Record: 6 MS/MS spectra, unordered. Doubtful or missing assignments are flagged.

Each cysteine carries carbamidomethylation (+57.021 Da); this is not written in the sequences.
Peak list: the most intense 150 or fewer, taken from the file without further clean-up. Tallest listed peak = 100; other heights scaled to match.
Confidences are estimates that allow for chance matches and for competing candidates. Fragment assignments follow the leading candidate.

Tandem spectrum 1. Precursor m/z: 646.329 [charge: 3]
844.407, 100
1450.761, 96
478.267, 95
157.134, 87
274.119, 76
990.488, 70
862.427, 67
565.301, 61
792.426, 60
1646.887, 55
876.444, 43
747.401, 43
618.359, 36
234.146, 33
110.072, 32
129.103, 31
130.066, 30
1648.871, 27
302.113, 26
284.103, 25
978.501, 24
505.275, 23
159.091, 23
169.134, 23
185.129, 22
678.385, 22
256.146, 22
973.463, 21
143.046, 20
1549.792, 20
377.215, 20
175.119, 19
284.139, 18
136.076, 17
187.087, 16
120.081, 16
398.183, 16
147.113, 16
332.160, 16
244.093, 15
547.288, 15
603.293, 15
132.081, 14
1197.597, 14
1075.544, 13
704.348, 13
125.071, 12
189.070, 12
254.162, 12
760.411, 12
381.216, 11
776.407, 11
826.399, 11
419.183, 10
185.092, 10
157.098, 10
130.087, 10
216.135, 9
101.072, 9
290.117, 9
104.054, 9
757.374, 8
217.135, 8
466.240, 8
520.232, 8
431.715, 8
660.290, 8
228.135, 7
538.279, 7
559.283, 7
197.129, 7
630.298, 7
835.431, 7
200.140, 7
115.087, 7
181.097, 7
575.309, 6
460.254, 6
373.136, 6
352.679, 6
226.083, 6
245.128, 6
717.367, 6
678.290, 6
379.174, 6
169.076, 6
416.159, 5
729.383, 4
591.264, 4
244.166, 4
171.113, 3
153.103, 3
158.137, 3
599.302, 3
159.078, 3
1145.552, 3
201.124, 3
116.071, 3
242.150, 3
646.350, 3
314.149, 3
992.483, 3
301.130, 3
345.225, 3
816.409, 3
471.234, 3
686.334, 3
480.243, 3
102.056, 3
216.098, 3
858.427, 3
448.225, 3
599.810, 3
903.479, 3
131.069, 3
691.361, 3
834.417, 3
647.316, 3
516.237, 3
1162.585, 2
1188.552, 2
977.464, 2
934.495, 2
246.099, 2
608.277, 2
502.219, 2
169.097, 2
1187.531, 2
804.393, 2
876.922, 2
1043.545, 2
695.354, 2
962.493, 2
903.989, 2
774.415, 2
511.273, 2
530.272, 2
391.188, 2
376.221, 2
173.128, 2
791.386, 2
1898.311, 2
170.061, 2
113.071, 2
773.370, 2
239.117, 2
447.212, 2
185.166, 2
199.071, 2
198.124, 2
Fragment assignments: b9-H2O at 844.407; y4 at 478.267; a2 at 157.134; b9 at 862.427; y5 at 565.301; y7 at 792.426; y2 at 234.146; imm. H at 110.072; y1-H2O at 129.103; y8 at 978.501; imm. W at 159.091; b2 at 185.129; y6 at 678.385; int PW-CO at 256.146; int PW at 284.139; imm. F at 120.081; int PWN at 398.183; y1 at 147.113; int SPF at 332.160; y5-H2O at 547.288; b6 at 603.293; b7 at 704.348; y3 at 381.216; int GSHH at 419.183; int SP at 185.092; int SP-CO at 157.098; y1-NH3 at 130.087; y2-H2O at 216.135; b8-H2O at 757.374; int PF-CO at 217.135; b5 at 466.240; b9^2+ at 431.715; int NL at 228.135; y9^2+ at 538.279; b12^2+ at 630.298; int NL-CO at 200.140; a6 at 575.309; y4-H2O at 460.254; b7^2+ at 352.679; int PF at 245.128; int LG at 171.113; a2 isotope at 158.137; int AS at 159.078; b11 at 1145.552; int LS at 201.124; b3 at 242.150; int SPF-H2O at 314.149; int WN at 301.130; b10-H2O^2+ at 471.234; b7-H2O at 686.334; b10^2+ at 480.243; b5-H2O at 448.225; y10 at 1162.585; y16^2+ at 876.922; int PWNLSP at 695.354; y7-H2O at 774.415; int LS-CO at 173.128; int HHTA at 447.212
Possible peptides:
- ALGSHHTASPWNLSPFSK - 99%
Modifications: none; From protein: Trans-acting T-cell-specific transcription factor GATA-3 (GATA3, P23771)

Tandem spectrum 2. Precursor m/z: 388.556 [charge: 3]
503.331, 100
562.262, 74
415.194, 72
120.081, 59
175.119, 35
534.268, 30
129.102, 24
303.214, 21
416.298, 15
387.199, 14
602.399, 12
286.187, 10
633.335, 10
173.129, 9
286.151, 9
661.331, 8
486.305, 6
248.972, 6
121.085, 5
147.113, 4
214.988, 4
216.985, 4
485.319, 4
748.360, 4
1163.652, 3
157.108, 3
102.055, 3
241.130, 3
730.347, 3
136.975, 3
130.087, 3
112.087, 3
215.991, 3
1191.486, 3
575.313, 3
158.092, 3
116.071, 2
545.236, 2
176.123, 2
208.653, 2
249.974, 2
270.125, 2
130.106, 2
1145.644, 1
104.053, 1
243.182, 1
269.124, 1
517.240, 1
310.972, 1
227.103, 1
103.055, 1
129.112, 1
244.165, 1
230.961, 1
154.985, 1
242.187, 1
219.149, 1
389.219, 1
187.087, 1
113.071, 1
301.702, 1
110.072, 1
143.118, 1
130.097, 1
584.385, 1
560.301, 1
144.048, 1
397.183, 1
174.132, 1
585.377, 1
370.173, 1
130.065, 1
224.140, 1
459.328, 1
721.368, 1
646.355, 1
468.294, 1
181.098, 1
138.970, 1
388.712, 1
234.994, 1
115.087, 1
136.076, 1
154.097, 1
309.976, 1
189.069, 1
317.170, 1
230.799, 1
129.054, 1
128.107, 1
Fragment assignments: y4 at 503.331; b4 at 562.262; b3 at 415.194; imm. F at 120.081; y1 at 175.119; a4 at 534.268; y2 at 303.214; y3 at 416.298; y5 at 602.399; y2-NH3 at 286.187; a5 at 633.335; b2 at 286.151; b5 at 661.331; y4-NH3 at 486.305; imm. F isotope at 121.085; y4-H2O at 485.319; b6 at 748.360; p at 1163.652; y1-H2O at 157.108; imm. E at 102.055; b6-H2O at 730.347; imm. R-NH3 at 112.087; y1-NH3 at 158.092; b4-NH3 at 545.236; y1 isotope at 176.123; y3^2+ at 208.653; b2-NH3 at 269.124; a1 at 129.112; int IK at 242.187; y5^2+ at 301.702; y5-H2O at 584.385; b3-H2O at 397.183; y5-NH3 at 585.377
Possible peptides:
- REEFVSIKR - 99%
Modifications: none; From protein: Protein regulator of cytokinesis 1 (PRC1, O43663)

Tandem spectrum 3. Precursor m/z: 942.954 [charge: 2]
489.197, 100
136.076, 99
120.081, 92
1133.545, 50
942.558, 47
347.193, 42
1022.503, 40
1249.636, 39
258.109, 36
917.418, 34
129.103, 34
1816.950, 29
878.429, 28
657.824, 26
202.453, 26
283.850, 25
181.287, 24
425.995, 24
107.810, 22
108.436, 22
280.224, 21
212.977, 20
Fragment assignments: imm. F at 120.081; y8 at 1022.503; y1-H2O at 129.103
Possible peptides:
- KFQLCADLCTQMLEK - 60%
- other - 40%

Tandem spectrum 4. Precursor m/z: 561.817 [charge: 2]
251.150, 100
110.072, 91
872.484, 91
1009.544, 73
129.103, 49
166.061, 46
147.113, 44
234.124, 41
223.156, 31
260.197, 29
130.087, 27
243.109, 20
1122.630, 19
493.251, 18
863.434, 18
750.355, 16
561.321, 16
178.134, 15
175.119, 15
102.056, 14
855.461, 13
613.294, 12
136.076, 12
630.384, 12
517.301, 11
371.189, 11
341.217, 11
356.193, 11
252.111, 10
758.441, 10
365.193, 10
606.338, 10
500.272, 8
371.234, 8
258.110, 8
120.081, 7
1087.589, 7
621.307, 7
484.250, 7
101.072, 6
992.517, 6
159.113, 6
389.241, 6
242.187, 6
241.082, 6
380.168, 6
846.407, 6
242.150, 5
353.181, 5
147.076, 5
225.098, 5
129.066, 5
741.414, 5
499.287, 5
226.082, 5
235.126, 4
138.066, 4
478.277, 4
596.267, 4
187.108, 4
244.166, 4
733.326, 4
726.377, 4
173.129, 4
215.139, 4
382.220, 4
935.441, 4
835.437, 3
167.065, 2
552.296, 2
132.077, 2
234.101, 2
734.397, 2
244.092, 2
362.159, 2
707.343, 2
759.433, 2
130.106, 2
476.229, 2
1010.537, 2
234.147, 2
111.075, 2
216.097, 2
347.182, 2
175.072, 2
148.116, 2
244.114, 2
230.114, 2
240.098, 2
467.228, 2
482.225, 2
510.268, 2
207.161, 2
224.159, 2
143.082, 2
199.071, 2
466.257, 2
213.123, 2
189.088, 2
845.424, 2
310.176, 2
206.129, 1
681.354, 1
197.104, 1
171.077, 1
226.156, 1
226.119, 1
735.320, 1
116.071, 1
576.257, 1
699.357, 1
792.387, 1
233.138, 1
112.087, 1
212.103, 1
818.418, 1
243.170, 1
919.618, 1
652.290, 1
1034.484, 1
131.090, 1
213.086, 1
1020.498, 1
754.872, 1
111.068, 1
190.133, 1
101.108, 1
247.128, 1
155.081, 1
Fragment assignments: b2 at 251.150; imm. H at 110.072; y7 at 872.484; y8 at 1009.544; y1-H2O at 129.103; y1 at 147.113; a2 at 223.156; y2 at 260.197; y1-NH3 at 130.087; int NQ at 243.109; p at 1122.630; b4 at 493.251; b7 at 863.434; imm. E at 102.056; y7-NH3 at 855.461; y5 at 630.384; y4 at 517.301; int NQL at 356.193; int HN at 252.111; y6 at 758.441; b3 at 365.193; b5 at 606.338; y4-NH3 at 500.272; y3-H2O at 371.234; int QE at 258.110; int NQLQ at 484.250; imm. Q at 101.072; y8-NH3 at 992.517; y3 at 389.241; y2-H2O at 242.187; int HNQ at 380.168; b7-NH3 at 846.407; int QL at 242.150; y6-NH3 at 741.414; y4-H2O at 499.287; a7 at 835.437; b6 at 734.397; y1-H2O isotope at 130.106; b4-NH3 at 476.229; imm. H isotope at 111.075; b3-H2O at 347.182; y1 isotope at 148.116; int NQ isotope at 244.114; int QE-CO at 230.114; int QE-H2O at 240.098; a2 isotope at 224.159; b7-H2O at 845.424; b2-H2O at 233.138; y2-NH3 at 243.170; y1-NH3 isotope at 131.090; imm. K at 101.108; b4^2+ at 247.128
Possible peptides:
- LHNQLQELK - 99%
Modifications: none; From protein: Kinesin-like protein KIFC1 (KIFC1, Q9BW19)

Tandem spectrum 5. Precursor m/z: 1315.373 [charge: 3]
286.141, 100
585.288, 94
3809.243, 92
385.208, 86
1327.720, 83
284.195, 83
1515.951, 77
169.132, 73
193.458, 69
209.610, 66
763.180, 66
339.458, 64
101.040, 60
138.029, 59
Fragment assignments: b3 at 286.141; b6 at 585.288; b4 at 385.208
Possible peptides:
- AVDVAELPVPPGFPPIQGLEATKPTQQSLVGVLETAM[Oxidation]K - 60%
- other - 40%

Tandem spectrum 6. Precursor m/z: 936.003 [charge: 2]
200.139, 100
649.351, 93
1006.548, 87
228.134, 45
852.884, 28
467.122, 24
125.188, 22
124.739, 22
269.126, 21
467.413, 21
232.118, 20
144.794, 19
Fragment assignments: a2 at 200.139; y5 at 649.351; y8 at 1006.548; b2 at 228.134
Possible peptides:
- NLIDYFVPFLPLEYK - 60%
- other - 40%

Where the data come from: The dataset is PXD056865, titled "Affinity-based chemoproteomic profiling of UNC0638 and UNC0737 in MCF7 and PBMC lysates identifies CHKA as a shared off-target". The sample was taken from Homo sapiens. Affinity-based chemoproteomics was used to find protein targets of the G9a/GLP inhibitor UNC0638 and its inactive control UNC0737. A biotinylated UNC0638 analogue on streptavidin beads enriched binders from MCF7 or PBMC lysates pre-incubated with DMSO, UNC0638 or UNC0737 as competitors. The digestion used trypsin. Instrument used: Q Exactive. These are deconvoluted peaks, so an ion of higher charge, the precursor included, can appear at its 1+ m/z.